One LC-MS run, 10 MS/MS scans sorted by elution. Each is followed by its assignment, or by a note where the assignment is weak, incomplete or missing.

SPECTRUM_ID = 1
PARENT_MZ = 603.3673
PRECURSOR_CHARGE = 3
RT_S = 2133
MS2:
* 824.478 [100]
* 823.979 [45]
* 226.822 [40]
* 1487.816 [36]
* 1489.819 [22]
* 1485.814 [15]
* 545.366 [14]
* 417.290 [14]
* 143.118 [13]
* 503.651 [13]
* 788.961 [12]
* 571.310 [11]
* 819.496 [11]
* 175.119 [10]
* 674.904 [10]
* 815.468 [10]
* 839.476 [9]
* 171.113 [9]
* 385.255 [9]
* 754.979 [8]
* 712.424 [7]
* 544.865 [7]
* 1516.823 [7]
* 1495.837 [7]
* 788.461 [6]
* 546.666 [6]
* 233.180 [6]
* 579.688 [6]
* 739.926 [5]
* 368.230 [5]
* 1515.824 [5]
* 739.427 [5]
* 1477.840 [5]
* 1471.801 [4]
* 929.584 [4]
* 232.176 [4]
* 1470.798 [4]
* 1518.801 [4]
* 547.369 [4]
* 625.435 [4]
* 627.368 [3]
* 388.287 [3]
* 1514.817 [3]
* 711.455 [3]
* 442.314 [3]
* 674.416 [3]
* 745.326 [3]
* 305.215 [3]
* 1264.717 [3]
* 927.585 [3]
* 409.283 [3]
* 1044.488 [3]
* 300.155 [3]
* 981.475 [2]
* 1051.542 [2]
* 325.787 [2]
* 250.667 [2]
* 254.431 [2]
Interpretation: AVESGDK(+304.21)K(+304.21)PLR (confidence 0.99)
Measured neutral mass: 1807.080 Da
Fragment matches: 143.118 a2, 503.651 y8^3+, 819.496 y9^2+, 175.119 y1, 171.113 b2, 385.255 y3, 754.979 y8^2+, 712.424 b8^2+, 546.666 y9^3+, 579.688 y10^3+, 368.230 y3-NH3, 625.435 y5^2+, 711.455 y7^2+, 305.215 cleaved tag, 409.283 y4^2+, 300.155 b3

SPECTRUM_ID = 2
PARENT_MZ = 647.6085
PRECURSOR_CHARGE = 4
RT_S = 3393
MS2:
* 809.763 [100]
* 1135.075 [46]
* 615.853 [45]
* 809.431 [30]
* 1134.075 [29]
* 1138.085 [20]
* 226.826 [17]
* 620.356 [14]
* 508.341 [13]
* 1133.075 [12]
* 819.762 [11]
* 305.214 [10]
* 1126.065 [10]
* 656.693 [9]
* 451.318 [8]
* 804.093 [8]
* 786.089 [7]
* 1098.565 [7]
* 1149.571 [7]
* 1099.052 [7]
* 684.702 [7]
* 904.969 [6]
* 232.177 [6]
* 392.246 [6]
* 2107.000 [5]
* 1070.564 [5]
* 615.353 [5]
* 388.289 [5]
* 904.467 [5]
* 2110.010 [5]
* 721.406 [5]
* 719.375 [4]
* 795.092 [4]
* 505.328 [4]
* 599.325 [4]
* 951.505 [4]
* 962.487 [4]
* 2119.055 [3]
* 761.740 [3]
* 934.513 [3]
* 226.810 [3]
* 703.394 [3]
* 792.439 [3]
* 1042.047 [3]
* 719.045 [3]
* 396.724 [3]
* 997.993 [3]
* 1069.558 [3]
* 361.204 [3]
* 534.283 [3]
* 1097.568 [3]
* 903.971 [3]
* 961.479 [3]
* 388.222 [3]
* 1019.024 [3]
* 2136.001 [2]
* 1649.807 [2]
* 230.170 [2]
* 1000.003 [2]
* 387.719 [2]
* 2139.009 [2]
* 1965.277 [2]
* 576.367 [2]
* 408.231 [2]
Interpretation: (+304.21)-SIDTAAAYK(+304.21)NEEGVGK(+304.21) and a sodium ion in place of a proton (+21.982 Da), position not fixed by the fragments (confidence 0.90)
Measured neutral mass: 2586.405 Da
Fragment matches: 620.356 b3, 508.341 y2, 305.214 cleaved tag, 656.693 y13^3+, 451.318 y1, 392.246 b1, 721.406 b4, 505.328 b2, 599.325 y11^3+, 962.487 b12^2+, 2119.055 b15-H2O, 934.513 b7, 703.394 b4-H2O, 792.439 b5, 1042.047 y14^2+, 1097.568 b8, 408.231 y5^2+

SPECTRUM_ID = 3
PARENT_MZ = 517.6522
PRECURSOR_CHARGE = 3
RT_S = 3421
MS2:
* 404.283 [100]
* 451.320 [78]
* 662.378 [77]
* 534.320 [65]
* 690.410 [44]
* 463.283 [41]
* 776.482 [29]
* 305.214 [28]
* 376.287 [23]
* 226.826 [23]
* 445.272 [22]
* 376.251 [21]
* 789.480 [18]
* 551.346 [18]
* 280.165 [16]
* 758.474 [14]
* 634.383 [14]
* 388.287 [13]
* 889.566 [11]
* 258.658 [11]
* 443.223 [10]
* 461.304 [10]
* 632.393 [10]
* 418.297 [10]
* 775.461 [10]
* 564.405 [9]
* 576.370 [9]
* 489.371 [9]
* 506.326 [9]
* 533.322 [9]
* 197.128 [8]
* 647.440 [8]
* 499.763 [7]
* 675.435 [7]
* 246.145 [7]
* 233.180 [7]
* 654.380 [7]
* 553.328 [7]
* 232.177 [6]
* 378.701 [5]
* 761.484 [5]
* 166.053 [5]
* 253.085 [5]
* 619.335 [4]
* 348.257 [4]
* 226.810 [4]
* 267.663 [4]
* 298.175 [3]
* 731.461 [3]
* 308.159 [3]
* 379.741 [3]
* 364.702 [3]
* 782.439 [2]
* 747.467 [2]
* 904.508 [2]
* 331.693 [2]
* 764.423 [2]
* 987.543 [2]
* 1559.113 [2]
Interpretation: (+304.21)-ASAQLET(-18.01)IK(+304.21) (confidence 0.90)
Measured neutral mass: 1549.935 Da
Fragment matches: 451.320 y1, 662.378 b4, 534.320 b3, 463.283 b2, 776.482 y4, 305.214 cleaved tag, 445.272 b2-H2O, 376.251 b1, 758.474 y4-H2O, 634.383 a4, 889.566 y5, 775.461 b5, 564.405 y2, 506.326 a3, 197.128 internal T(-18.01)I, 647.440 y3, 348.257 a1, 379.741 y4-H2O^2+, 747.467 a5, 904.508 b6, 987.543 b7

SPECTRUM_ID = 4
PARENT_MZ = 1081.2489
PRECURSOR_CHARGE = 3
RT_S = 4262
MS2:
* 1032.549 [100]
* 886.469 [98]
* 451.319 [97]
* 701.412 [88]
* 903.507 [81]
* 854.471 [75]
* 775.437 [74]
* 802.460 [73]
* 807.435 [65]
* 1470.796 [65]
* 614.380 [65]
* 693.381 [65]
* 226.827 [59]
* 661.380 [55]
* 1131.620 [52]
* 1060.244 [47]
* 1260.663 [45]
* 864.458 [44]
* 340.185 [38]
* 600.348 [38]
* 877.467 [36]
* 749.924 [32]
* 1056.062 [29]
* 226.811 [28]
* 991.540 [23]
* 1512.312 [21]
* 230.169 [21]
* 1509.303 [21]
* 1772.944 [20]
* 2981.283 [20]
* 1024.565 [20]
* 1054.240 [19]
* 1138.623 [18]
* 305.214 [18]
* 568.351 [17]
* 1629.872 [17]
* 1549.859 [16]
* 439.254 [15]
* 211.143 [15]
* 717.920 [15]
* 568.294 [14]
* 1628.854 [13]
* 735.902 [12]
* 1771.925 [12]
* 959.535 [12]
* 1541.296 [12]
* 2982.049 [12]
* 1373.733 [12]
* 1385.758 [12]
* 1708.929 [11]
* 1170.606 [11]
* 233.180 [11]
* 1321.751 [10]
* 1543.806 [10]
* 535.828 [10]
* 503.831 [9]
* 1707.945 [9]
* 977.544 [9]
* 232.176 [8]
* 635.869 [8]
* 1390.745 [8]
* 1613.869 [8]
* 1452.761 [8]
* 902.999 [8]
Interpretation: (+304.21)-M(+15.99)SK(+304.21)VEADLN(+0.98)GTPIEVETTSYK(+304.21) (confidence 0.99)
Measured neutral mass: 3240.725 Da
Fragment matches: 1032.549 y6, 886.469 b11^2+, 451.319 y1, 701.412 y3, 903.507 y5, 802.460 y4, 807.435 b9^2+, 1470.796 y10, 614.380 y2, 693.381 b7^2+, 1131.620 y7, 1260.663 y8, 340.185 internal PIE, 600.348 b5^2+, 877.467 b11-H2O^2+, 749.924 b8^2+, 1056.062 b14^2+, 991.540 b13^2+, 305.214 cleaved tag, 1549.859 b9-CH4SO, 439.254 internal PIEV, 211.143 internal PI, 568.294 internal PIEVE, 1628.854 y12, 735.902 y10^2+, 1771.925 b11, 1373.733 y9, 1385.758 b7, 1321.751 b7-CH4SO, 535.828 b4^2+, 1707.945 b11-CH4SO, 635.869 b6^2+, 1613.869 b9

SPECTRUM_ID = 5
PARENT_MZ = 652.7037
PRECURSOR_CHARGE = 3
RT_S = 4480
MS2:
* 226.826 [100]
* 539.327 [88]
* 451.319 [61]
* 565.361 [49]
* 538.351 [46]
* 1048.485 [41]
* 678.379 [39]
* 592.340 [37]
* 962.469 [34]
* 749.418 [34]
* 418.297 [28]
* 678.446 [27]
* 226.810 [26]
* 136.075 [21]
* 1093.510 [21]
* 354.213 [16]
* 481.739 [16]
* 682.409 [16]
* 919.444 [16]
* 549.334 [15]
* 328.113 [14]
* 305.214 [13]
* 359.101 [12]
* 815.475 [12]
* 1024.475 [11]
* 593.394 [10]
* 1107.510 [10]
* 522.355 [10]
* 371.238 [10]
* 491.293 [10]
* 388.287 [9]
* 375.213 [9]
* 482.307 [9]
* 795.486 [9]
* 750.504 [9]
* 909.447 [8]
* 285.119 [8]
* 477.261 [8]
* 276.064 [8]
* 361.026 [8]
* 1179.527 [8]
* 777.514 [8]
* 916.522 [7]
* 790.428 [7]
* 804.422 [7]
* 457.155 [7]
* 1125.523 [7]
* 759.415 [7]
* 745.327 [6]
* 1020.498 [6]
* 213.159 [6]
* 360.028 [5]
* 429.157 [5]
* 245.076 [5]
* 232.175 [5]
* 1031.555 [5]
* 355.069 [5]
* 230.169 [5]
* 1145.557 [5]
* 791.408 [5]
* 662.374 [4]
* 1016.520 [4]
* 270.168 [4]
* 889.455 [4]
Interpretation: (+304.21)-IEN(+0.98)ENGMIVLSK(+304.21) (confidence 0.70); or (+304.21)-IENEN(+0.98)GMIVLSK(+304.21) (confidence 0.25)
Positional isomers that this scan does not fully resolve.
Measured neutral mass: 1955.089 Da
Fragment matches, assuming the first: 451.319 y1, 538.351 y2, 962.469 b6, 418.297 b1, 1093.510 b7, 305.214 cleaved tag, 750.504 y4, 791.408 b4

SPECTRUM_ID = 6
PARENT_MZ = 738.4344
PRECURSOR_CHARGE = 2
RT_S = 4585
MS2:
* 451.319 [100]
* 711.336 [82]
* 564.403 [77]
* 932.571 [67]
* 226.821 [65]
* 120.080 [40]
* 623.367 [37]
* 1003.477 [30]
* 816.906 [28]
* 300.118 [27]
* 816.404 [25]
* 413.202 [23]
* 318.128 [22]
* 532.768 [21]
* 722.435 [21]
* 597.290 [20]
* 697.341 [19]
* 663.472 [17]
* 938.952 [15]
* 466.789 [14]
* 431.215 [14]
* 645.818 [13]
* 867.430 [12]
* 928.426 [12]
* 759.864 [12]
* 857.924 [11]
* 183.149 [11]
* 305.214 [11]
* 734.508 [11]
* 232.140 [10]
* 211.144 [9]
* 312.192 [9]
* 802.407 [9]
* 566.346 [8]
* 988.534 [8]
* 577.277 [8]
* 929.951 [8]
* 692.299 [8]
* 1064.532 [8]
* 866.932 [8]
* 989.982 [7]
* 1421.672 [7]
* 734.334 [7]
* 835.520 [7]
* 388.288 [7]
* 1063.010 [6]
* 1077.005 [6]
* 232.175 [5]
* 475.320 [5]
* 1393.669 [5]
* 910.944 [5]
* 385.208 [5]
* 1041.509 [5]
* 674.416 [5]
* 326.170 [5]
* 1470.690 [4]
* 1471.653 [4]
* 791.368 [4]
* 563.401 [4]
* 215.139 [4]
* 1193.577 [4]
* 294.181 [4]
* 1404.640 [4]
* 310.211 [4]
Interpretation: SETLLPLVGDK(+304.21) (confidence 0.99)
Measured neutral mass: 1474.854 Da
Fragment matches: 451.319 y1, 932.571 y6, 623.367 y3, 300.118 b3-H2O, 413.202 b4-H2O, 318.128 b3, 722.435 y4, 466.789 y6^2+, 431.215 b4, 305.214 cleaved tag, 566.346 y2, 835.520 y5, 385.208 internal LVGD, 310.211 internal PLV

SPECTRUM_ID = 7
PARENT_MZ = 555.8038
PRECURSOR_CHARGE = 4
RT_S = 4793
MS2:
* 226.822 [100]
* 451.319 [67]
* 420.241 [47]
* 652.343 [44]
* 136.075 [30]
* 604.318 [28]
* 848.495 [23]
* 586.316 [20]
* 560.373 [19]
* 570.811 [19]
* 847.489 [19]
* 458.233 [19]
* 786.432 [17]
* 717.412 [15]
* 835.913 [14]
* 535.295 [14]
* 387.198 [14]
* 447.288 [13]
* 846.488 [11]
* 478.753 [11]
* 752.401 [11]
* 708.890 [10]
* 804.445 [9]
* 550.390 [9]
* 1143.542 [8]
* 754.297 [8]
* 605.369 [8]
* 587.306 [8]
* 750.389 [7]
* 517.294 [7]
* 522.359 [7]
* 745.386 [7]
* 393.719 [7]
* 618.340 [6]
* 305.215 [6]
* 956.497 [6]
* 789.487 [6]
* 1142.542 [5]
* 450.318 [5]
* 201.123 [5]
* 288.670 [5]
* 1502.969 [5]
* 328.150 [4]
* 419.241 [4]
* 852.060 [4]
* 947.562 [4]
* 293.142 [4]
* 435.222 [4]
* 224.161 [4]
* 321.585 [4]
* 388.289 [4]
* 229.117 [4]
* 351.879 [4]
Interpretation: (+304.21)-DPSLSLYAIPDGDVK(+304.21) and a sodium ion in place of a proton (+21.982 Da), position not fixed by the fragments (confidence 0.90)
Measured neutral mass: 2219.186 Da
Fragment matches: 451.319 y1, 420.241 b1, 652.343 y9^2+, 136.075 immonium Y, 604.318 b3, 586.316 b3-H2O, 570.811 y8^2+, 786.432 b5-H2O, 717.412 b4, 535.295 y7^2+, 478.753 y6^2+, 752.401 y11^2+, 708.890 y10^2+, 804.445 b5, 550.390 y2, 517.294 b2, 305.215 cleaved tag, 956.497 y6, 201.123 internal SL, 435.222 internal SLYA

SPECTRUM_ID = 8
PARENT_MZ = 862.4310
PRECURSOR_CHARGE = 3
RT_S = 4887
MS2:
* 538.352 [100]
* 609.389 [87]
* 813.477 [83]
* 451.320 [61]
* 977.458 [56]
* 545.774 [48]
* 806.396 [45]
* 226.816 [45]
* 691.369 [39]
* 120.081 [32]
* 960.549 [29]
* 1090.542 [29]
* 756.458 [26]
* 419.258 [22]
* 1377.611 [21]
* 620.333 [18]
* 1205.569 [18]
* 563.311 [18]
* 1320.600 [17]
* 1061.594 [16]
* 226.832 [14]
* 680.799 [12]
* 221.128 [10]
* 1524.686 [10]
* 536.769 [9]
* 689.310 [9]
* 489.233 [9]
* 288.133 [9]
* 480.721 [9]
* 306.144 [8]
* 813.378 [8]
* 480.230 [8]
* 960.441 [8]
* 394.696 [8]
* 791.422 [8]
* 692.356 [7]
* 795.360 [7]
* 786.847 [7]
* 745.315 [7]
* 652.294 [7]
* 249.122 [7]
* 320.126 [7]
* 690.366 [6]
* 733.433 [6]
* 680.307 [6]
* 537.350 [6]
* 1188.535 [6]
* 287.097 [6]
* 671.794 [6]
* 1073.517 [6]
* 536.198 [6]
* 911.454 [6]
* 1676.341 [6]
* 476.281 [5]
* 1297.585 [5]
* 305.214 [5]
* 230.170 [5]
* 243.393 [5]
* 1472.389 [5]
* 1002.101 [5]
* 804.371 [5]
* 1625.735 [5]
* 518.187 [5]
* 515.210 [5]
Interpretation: (+304.21)-NGSGADGNLDN(+0.98)GFTFGFASK(+304.21) (confidence 0.98)
Measured neutral mass: 2584.271 Da
Fragment matches: 538.352 y2, 609.389 y3, 813.477 y5, 451.320 y1, 977.458 b8, 806.396 b6, 691.369 b5, 120.081 immonium F, 960.549 y6, 1090.542 b9, 756.458 y4, 419.258 b1, 1377.611 b12, 620.333 b4, 1205.569 b10, 563.311 b3, 1320.600 b11, 1061.594 y7, 221.128 internal FT-CO, 1524.686 b13, 288.133 internal GFT-H2O, 306.144 internal GFT, 960.441 b8-NH3, 249.122 internal FT, 320.126 internal N(+0.98)GF, 1188.535 b10-NH3, 287.097 internal DGN, 1073.517 b9-NH3, 476.281 b2, 305.214 cleaved tag, 1625.735 b14

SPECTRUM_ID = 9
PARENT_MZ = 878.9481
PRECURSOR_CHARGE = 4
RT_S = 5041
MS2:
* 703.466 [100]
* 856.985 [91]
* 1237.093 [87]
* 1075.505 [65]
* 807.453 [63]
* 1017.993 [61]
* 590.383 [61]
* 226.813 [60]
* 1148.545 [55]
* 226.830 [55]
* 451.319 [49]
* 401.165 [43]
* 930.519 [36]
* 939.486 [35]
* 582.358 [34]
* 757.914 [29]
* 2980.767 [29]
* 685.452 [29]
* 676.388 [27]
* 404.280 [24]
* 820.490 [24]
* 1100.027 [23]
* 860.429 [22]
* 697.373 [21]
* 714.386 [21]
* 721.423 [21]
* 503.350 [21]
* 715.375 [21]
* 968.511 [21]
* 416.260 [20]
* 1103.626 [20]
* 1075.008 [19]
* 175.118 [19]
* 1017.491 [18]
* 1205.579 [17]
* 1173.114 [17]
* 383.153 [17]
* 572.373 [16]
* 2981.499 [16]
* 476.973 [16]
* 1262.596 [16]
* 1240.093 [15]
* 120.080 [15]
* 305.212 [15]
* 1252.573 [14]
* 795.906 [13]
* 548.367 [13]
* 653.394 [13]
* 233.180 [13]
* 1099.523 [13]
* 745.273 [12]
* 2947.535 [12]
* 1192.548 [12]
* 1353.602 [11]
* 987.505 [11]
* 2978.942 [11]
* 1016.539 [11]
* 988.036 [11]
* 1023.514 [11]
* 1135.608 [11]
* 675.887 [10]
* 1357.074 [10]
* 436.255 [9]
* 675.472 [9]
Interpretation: (+304.21)-VVSLPSTDIFDAQ(+0.98)DEEYRESVLPSNVAAR (confidence 0.45); or (+304.21)-VVSLPSTDIFDAQDEEYRESVLPSNVAAR at M+1 (confidence 0.35); or something else (confidence 0.20)
Either deamidation, or the instrument picked a heavier isotope.
Measured neutral mass: 3511.763 Da
Fragment matches, assuming the first: 703.466 b4, 1075.505 y19^2+, 1017.993 y18^2+, 590.383 b3, 401.165 internal PSTD, 685.452 b4-H2O, 404.280 b1, 860.429 y15^2+, 697.373 y7-NH3, 714.386 y7, 503.350 b2, 416.260 y4, 1103.626 b8, 175.118 y1, 1205.579 y21^2+, 572.373 b3-H2O, 120.080 immonium F, 305.212 cleaved tag, 795.906 y14^2+, 675.472 a4

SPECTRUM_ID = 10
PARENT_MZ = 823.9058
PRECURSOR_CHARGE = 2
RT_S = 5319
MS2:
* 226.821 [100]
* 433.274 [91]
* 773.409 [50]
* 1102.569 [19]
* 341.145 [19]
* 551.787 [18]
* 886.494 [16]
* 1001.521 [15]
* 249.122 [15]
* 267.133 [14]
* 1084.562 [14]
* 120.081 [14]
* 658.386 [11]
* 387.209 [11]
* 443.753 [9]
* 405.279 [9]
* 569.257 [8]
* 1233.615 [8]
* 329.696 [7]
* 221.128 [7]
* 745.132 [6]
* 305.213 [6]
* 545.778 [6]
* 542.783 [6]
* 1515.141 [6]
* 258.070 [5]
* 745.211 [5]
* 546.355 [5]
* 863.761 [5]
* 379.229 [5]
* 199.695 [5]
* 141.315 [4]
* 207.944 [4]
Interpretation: (+304.21)-QPQDIDTMFTF (confidence 0.99)
Measured neutral mass: 1645.797 Da
Fragment matches: 433.274 b1, 773.409 b4, 1102.569 b7, 341.145 internal PQD, 886.494 b5, 1001.521 b6, 249.122 y2-H2O, 267.133 y2, 1084.562 b7-H2O, 120.081 immonium F, 658.386 b3, 405.279 a1, 569.257 internal PQDID, 1233.615 b8, 305.213 cleaved tag

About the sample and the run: Digestion was done with trypsin. The spectra were recorded on Orbitrap Fusion Lumos.